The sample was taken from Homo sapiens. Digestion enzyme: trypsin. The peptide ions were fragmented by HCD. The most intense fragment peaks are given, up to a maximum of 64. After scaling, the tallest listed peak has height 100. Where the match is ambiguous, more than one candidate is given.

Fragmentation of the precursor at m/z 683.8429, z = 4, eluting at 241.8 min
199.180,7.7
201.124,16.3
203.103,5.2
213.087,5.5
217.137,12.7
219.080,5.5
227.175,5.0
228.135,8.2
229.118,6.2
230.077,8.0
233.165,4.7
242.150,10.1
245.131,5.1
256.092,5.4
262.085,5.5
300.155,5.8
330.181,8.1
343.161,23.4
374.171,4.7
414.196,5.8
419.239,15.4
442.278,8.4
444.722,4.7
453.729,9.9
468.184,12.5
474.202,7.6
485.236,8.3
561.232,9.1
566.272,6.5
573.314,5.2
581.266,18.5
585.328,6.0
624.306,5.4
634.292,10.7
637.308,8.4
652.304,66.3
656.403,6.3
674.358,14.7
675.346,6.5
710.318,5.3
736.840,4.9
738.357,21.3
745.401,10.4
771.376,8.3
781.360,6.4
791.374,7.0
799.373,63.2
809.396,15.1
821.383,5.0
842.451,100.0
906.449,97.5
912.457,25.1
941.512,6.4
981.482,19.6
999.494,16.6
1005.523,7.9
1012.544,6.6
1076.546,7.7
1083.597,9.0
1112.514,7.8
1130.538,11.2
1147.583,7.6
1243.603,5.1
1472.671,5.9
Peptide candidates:
- HSQDLAFLSMLNDIAAVPATAM[+15.9949]PFR, probability 0.99
PTMs: oxidation on M22
Monoisotopic mass: 2731.3462 Da
Protein's organism: Homo sapiens
Residues the ladder does not order: H1-D4, N12-D13, P23-R25
Assigned peaks:
201.124  internal-LS
217.137  internal-ML-CO
219.080  internal-SM
228.135  internal-LN
229.118  internal-DL
230.077  internal-ND
242.150  internal-AAV
245.131  internal-ML
300.155  internal-DLA
343.161  internal-LND
414.196  internal-NDIA
419.239  y3
444.722  y8-H2O++
453.729  y8++
468.184  b4
474.202  internal-MLND
566.272  y4
573.314  y5-CH4SO
581.266  b5
624.306  a6
634.292  b6-H2O
637.308  y5
652.304  b6
674.358  y6-CH4SO
736.840  b13++
738.357  y6
745.401  y7-CH4SO
771.376  a7
781.360  b7-H2O
791.374  y7-H2O
799.373  b7
809.396  y7
842.451  y8-CH4SO
906.449  y8
912.457  b8
941.512  y9-CH4SO
981.482  b9-H2O
999.494  b9
1005.523  y9
1076.546  y10
1083.597  y11-CH4SO
1112.514  b10-H2O
1130.538  b10
1147.583  y11
1243.603  b11
1472.671  b13